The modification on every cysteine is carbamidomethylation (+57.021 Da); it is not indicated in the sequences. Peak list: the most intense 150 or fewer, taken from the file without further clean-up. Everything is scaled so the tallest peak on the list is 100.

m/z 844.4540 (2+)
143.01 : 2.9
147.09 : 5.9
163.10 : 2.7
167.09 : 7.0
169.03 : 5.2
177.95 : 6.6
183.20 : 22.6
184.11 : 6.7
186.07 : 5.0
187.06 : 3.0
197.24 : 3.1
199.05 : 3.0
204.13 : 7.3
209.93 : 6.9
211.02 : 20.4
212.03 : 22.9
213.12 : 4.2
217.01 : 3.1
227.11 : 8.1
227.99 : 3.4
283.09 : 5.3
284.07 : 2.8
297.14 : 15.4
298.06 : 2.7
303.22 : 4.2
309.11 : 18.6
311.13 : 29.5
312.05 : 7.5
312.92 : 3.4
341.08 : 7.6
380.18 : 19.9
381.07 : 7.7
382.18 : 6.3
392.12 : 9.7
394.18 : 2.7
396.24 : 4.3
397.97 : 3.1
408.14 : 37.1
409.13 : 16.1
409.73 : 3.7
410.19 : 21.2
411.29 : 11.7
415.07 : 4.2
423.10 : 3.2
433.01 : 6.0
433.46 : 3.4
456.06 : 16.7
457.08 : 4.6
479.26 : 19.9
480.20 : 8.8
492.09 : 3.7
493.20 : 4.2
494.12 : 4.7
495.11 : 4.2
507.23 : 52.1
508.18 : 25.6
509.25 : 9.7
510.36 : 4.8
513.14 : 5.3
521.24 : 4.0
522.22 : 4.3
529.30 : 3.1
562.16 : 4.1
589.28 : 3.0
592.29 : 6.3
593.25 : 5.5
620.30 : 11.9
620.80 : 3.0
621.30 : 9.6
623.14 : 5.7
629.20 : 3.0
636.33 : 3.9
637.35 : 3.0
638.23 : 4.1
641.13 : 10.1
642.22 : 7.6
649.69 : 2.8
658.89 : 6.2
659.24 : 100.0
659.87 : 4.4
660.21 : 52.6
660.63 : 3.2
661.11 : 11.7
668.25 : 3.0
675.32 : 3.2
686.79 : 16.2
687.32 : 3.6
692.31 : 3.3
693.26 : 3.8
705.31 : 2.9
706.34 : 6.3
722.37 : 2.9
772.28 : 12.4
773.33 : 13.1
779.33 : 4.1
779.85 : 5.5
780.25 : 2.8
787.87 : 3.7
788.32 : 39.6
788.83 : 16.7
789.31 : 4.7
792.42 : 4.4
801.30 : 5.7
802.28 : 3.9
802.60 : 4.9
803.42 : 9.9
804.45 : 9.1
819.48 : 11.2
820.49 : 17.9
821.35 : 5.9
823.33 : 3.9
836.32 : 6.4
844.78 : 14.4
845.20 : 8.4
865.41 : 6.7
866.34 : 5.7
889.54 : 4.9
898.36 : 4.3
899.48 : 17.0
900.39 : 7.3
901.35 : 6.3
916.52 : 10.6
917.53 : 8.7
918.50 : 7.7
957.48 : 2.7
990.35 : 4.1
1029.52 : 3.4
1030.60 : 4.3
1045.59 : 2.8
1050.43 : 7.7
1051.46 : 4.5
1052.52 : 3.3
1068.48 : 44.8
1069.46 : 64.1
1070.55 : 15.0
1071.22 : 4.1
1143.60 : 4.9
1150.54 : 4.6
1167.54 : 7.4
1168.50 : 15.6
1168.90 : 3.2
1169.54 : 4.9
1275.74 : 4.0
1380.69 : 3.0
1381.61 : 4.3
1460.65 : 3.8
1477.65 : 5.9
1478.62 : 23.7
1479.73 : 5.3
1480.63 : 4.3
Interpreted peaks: 659.24: y(7), 1068.48: y(11), 788.32: b(8) or y(16)++, 183.20: a(2), 211.02: b(2), 899.48: b(9)-NH3, 772.28: y(8), 620.30: b(6), 916.52: b(9), 641.13: y(7)-H2O, 1050.43: y(11)-H2O, 1167.54: y(12), 204.13: y(2), 592.29: a(6), 433.01: y(5), 1477.65: y(15), 147.09: y(1), 186.07: y(2)-H2O, 1150.54: y(12)-NH3, 415.07: y(5)-H2O, 493.20: a(5), 562.16: y(6), 521.24: b(5), 1460.65: y(15)-NH3, 1029.52: b(10), 1380.69: y(14), 394.18: a(4)
Putative peptide: IPPNVVPAKIPEGGDGQ (confidence 0.99)
Mods: none
Monoisotopic mass: 1686.8941 Da
Mass error: -0.4 ppm
Precursor neutral mass: 1686.893 Da

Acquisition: The digest was prepared with trypsin. Fragmentation used: HCD. Expect fragment mass errors of up to 0.5 m/z.